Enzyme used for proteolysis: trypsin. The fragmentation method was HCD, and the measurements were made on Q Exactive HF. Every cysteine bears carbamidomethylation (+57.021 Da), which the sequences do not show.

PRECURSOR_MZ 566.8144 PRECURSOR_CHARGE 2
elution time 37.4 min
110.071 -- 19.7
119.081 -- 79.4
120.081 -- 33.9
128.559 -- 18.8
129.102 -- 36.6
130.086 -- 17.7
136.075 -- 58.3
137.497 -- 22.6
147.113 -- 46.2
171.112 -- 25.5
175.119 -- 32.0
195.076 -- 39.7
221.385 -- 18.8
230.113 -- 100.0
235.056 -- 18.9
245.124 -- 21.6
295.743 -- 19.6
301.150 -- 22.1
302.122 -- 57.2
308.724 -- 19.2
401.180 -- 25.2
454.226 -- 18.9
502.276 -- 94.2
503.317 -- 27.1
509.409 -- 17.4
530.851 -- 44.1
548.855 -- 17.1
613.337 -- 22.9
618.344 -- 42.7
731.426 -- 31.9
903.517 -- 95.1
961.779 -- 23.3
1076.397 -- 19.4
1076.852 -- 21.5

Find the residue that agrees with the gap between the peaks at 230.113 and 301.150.
The distance between the peaks is 71.037, which fits the residue mass of alanine (A), 71.037.

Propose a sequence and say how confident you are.
TQATIDAATIK
Estimated probability: 0.99
Runners-up: none

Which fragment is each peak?
ion	m/z
y1-H2O	129.102
y1-NH3	130.086
y1	147.113
b2	230.113
b3	301.150
y5	503.317
y6	618.344
y7	731.426
y9	903.517

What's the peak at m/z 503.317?
Ion: y5. m/z: 503.317. Corresponds to the last 5 residues (AATIK), charge 1+.

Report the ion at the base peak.
At m/z 230.113 the ion is b2, which denotes the first 2 residues (TQ), charge 1+.

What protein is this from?
(thale cress) hypothetical protein (AT9943_LOCUS5207, A0A7G2E850, Arabidopsis thaliana), residues 662 to 672 (not unique: other genes encoding it, 3).

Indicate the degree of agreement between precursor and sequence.
A theoretical m/z of 566.8141 puts the error at +0.6 ppm.